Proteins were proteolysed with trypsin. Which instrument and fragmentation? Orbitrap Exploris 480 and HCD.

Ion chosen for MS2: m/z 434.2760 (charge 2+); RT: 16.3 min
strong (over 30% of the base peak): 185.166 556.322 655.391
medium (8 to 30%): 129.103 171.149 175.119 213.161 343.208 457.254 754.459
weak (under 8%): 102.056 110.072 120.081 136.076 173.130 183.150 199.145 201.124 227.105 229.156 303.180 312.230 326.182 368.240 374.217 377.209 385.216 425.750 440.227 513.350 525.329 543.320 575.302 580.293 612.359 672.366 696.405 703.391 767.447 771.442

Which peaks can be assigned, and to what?
175.119 [y1], 343.208 [y3], 457.254 [y4], 556.322 [y5], 655.391 [y6], 754.459 [y7], 213.161 [b2], 312.230 [b3], 326.182 [y3-NH3], 440.227 [y4-NH3], 185.166 [a2], 171.149 [internal-VV-CO], 199.145 [internal-VV]

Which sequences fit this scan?
LVVVNPAR (99%)